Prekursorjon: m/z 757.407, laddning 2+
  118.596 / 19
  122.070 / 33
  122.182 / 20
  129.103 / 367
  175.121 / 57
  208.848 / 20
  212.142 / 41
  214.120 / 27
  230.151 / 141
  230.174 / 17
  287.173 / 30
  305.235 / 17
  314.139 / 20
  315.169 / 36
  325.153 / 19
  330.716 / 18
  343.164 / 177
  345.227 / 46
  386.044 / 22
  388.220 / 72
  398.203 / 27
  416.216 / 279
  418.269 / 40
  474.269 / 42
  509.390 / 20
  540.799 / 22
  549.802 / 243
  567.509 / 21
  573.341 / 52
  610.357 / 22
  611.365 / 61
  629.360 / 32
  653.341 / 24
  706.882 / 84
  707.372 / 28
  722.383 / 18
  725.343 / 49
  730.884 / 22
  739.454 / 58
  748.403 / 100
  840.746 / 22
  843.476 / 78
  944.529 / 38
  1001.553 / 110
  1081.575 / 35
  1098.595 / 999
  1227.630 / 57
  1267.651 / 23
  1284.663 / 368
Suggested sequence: TKGEPGTGNVVEAVR
Confidence in the match: 99%
Could also be: n/a
Chemical formula: C63H108N20O23
Matched intensity: 69%
Protein match: Pyridoxal 5'-phosphate synthase subunit PdxS (pdxS, A0A8S0XAI0)
Position in protein: 148-162
Measured neutral mass: 1512.799 Da
Residues whose order the peaks leave open: P5-G6, G8-V10, A13-V14
Peak annotations: y1+ (175.12); b2-H2O+ (212.14); internal-NV (214.12); b2+ (230.15); b3+ (287.17); internal-KGE (315.17); y3+ (345.23); a4+ (388.22); b4-H2O+ (398.20); b4+ (416.22); y4+ (474.27); y11-H2O++ (540.80); y11++ (549.80); y5+ (573.34); y14++ (706.88); parent-H2O++ (748.40); y8+ (843.48); y9+ (944.53); y11-NH3+ (1081.58); y11+ (1098.60); y12+ (1227.63); y13+ (1284.66)

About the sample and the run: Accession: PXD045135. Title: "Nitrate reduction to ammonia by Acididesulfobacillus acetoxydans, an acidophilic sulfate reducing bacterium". Derived from Acididesulfobacillus acetoxydans. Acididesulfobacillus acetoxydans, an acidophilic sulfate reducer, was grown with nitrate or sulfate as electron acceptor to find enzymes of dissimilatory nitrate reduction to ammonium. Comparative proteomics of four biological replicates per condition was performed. Recorded for this sample: strain: DSM 29876; material: cells; medium: anoxic basal medium with glycerol and yeast extract; time: mid-exponential phase; treatment: sulfate as electron acceptor (20 mM sulfate). Proteins were subjected to digestion with trypsin. The fragmentation method was HCD, and the measurements were made on Orbitrap Exploris 480.